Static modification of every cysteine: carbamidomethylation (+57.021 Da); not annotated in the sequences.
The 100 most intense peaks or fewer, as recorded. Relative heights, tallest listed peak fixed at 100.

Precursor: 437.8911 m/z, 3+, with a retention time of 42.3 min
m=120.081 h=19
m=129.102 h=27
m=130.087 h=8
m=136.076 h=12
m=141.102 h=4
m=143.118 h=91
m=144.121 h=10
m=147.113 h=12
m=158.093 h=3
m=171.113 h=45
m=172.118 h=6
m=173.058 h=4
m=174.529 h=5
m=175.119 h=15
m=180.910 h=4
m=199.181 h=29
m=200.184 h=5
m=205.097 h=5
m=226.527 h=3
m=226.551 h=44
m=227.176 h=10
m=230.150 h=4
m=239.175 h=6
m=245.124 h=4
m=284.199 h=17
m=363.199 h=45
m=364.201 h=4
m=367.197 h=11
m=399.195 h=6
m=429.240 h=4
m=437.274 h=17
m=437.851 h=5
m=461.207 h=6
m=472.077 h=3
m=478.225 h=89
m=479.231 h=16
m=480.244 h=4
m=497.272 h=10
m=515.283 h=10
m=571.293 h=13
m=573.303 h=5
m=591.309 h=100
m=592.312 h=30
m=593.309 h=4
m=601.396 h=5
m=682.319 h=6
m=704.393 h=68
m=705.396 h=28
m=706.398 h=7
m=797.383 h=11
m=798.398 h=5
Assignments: 129.10 y1-H2O | 120.08 imm(F) | 571.29 y5 | 147.11 y1 | 136.08 imm(Y) | 797.38 y7 | 367.20 y3 | 515.28 b5 | 497.27 b5-H2O | 130.09 y1-NH3 | 399.20 y7++ | 682.32 y6-H2O | 798.40 b8 | 173.06 b2
Best hit: DGTKLPEGFGYK
Confidence: high, 99%
Elemental formula: C60H90N14O19
Calculated mass: 1310.6507 Da
Mass error: +0.6 ppm
Backbone bonds with an ion: 6 of 11
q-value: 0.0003
Protein: Peptidyl-prolyl cis-trans isomerase (FOMPIDRAFT_1013814, S8G408)
Observed mass: 1310.651 Da
Order not fixed by the main ion series: D1-G2, T3-L5, P6-E7, G10-Y11
Probable co-eluting peptide: GLLLDTSR (2+), giving 171.11 b2 | 175.12 y1 | 284.20 b3 | 363.20 y3 | 478.23 y4 | 591.31 y5 | 704.39 y6

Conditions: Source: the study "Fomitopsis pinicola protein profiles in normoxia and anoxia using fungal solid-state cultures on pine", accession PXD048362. Taxonomy: Fomitopsis pinicola. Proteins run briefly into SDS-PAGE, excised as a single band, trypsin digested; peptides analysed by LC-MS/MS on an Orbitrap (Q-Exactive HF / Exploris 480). The digest was prepared with trypsin. The mass spectrometer was Orbitrap Exploris 480.